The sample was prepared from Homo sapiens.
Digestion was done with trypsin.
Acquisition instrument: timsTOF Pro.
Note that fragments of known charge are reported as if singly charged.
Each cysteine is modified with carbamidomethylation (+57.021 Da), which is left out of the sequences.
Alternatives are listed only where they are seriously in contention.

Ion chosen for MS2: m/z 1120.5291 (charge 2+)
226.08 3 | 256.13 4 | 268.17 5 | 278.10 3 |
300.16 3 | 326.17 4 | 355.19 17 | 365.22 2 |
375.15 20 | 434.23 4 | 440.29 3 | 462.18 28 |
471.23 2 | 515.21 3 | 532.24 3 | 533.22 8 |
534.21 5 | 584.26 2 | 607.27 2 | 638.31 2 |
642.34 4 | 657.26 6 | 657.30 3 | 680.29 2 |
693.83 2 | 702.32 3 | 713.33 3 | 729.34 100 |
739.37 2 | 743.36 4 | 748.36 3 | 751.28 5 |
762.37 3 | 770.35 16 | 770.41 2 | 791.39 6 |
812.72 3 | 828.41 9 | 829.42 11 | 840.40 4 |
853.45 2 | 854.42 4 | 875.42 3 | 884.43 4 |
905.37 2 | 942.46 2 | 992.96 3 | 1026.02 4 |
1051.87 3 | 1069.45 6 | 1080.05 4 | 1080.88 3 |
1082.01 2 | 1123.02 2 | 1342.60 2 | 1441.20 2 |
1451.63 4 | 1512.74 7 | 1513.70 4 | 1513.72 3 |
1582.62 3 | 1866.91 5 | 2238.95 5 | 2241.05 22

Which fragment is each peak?
* 278.10 = y3 +SGD
* 375.15 = y4 +P
* 462.18 = y5 +S
* 533.22 = y6 +A
* 729.34 = y8 +PV
* 828.41 = y9 +V
* 657.26 = b5
* 770.35 = b6 +I
* 1069.45 = b9 +PDS
* 657.30 = b11^2 +PF
* 854.42 = b15^2
* 515.21 = y6-18
* 256.13 = internal ASP
* 268.17 = internal PVA
* 326.17 = internal IPD

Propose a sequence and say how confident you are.
FNEEHIPDSPFVVPVASPSGD, probability 99%

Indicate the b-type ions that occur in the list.
b5, b6, b9, b11 and b15.

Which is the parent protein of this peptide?
Filamin-A (FLNA, P21333), residues 2311 to 2331.

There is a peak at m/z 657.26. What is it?
The signal at m/z 657.26 corresponds to b5, namely the first 5 residues (FNEEH), charge 1+.

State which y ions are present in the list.
y3, y4, y5, y6, y8 and y9.